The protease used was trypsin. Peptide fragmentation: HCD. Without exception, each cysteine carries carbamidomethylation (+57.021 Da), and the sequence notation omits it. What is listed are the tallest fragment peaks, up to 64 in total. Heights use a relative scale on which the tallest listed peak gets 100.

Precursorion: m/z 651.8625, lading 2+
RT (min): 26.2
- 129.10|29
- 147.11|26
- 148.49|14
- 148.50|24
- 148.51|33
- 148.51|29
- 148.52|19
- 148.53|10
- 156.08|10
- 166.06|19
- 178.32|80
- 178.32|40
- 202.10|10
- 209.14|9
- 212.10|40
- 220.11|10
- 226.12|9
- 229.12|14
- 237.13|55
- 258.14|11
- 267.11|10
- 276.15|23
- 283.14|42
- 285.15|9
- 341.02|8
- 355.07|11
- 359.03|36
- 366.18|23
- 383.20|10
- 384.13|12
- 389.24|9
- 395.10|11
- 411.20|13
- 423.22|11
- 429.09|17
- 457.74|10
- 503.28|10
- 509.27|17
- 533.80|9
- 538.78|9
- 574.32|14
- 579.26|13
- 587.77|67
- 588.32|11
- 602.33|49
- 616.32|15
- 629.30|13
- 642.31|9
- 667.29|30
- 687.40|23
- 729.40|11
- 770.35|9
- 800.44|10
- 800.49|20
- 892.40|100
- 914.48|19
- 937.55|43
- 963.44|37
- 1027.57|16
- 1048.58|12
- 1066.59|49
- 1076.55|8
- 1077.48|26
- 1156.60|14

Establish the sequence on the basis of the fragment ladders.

Since the precursor at m/z 651.8625 has charge 2+, its neutral mass is 1301.710 Da.

Reading from the C-terminal end, the y series starts at water plus a proton (19.018):
y1 147.11: +128.09 = K
y2 276.15: +129.04 = E
y3 389.24: +113.09 = L/I
y4 503.28: +114.04 = N
y5 574.32: +71.04 = A
y6 687.40: +113.08 = L/I
y7 800.49: +113.09 = L/I
y8 937.55: +137.06 = H
y9 1066.59: +129.04 = E
Interval from the last y ion to the full peptide (MH+): 236.13 = a gap, perhaps H + V

Starting from a proton (1.007), the b series reads from the N-terminus:
b2 237.13: +236.12 = a gap, perhaps H + V
b3 366.18: +129.05 = E
b5 616.32: +250.14 = a gap, perhaps H + L/I
b6 729.40: +113.08 = L/I
b7 800.44: +71.04 = A
b8 914.48: +114.04 = N
b9 1027.57: +113.09 = L/I
b10 1156.60: +129.03 = E
The whole peptide (MH+ - H2O) lies 128.11 above the last b ion, matching K

These singly charged ions give only part of the sequence: [236.12 Da]EHLLANLEK. Each L may be isoleucine.

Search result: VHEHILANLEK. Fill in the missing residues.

The gap of 236.12 is VH, calculated 236.127.
Total: 1301.709 Da calculated, 1301.710 Da from the precursor.

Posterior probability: 0.99
Matched peaks: 129.10 -> y1-H2O+; 147.11 -> y1+; 209.14 -> a2+; 237.13 -> b2+; 258.14 -> y2-H2O+; 276.15 -> y2+; 366.18 -> b3+; 389.24 -> y3+; 457.74 -> b8++; 503.28 -> y4+; 533.80 -> y9++; 574.32 -> y5+; 588.32 -> a5+; 602.33 -> y10++; 616.32 -> b5+; 687.40 -> y6+; 729.40 -> b6+; 800.44 -> b7+; 800.49 -> y7+; 914.48 -> b8+; 937.55 -> y8+; 1027.57 -> b9+; 1048.58 -> y9-H2O+; 1066.59 -> y9+; 1156.60 -> b10+